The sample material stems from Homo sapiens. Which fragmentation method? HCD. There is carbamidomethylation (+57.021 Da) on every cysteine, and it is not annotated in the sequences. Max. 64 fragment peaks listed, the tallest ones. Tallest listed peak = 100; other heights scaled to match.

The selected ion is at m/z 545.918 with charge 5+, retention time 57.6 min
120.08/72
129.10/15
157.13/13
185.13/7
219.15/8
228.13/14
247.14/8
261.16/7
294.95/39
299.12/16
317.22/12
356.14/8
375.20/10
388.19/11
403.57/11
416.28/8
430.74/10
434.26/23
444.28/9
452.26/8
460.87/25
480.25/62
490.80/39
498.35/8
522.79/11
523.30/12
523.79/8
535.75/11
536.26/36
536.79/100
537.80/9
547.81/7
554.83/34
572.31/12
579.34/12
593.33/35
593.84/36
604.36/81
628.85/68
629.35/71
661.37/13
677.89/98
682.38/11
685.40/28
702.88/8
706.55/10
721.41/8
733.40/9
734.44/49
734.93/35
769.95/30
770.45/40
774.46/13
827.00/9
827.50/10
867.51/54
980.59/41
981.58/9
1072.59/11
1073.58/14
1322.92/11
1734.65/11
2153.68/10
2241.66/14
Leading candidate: EAVGKPHGIAIIALFVQIGKEHVGLK as its M+1 isotope
Certainty: probable, 90%
Modified residues: none; Calculated monoisotopic mass: 2723.5850 Da; Explained intensity: 45%; Bond coverage: 10 of 25; Precursor neutral mass: 2724.554 Da (M+1 peak); Order not fixed by the main ion series: E1-I12, G19-K20, E21-H22, G24-K26
Peaks accounted for:
ion	m/z
y3	317.22
y4	416.28
y6	682.38
y6 3+	228.13
y8	867.51
y8 2+	434.26
y9	980.59
y9 2+	490.80
y10 2+	554.83
y11 2+	604.36
y12 2+	677.89
y12 3+	452.26
y13 2+	734.44
y14 2+	769.95
b22 3+	770.45
y1-H2O	129.10
internal IA-CO	157.13
internal IA	185.13
internal FV-CO	219.15
internal FV	247.14
internal LF	261.16
internal FVQ	375.20
imm F	120.08